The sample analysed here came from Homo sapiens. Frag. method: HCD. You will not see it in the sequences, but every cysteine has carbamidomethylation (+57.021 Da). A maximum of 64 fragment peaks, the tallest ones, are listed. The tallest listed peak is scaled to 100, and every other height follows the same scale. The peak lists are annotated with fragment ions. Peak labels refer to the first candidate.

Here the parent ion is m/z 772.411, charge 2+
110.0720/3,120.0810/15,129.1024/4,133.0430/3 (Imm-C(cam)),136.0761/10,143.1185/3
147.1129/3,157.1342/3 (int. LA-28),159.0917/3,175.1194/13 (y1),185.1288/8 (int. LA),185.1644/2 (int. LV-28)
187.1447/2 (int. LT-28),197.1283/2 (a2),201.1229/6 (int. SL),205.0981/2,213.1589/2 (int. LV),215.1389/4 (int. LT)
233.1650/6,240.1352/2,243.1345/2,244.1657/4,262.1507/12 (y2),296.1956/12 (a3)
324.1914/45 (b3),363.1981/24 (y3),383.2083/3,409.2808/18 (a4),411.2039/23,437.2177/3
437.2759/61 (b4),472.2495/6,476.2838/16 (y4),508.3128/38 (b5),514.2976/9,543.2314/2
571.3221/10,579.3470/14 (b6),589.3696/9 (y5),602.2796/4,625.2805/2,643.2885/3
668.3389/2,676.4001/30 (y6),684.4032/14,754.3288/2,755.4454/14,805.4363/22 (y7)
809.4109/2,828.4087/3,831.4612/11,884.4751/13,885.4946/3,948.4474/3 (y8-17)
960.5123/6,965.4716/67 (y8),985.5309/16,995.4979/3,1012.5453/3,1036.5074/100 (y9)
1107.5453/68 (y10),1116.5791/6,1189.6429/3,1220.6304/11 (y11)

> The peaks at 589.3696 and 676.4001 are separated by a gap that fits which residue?
A gap of 87.0305 fits serine (S), residue mass 87.0320.

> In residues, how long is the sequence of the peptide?
Residue count: 14.

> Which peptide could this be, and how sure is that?
[-17.0265]-QLVLAACESLLTSR (confidence 0.99)